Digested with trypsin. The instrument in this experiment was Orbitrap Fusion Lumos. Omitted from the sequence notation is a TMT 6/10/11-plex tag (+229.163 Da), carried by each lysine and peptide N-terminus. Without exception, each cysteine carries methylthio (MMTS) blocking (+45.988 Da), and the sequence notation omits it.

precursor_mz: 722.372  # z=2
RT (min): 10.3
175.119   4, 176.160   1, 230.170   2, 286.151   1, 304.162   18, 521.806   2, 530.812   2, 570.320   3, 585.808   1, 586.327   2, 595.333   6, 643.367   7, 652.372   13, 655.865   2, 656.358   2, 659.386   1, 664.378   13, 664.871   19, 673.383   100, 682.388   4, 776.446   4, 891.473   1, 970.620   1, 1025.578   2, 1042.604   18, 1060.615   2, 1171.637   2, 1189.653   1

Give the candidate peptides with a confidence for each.
- S(+79.97)RDKDER (confidence 99%)

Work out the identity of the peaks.
y1 175.119, whole tag 230.170, y2-H2O 286.151, y2 304.162, b5-H3PO4^2+ 521.806, b3-H3PO4 570.320, b6-H3PO4^2+ 586.327, precursor-H3PO4^2+ 673.383, y4 776.446, y5 891.473, b5-H3PO4 1042.604, b6-H3PO4 1171.637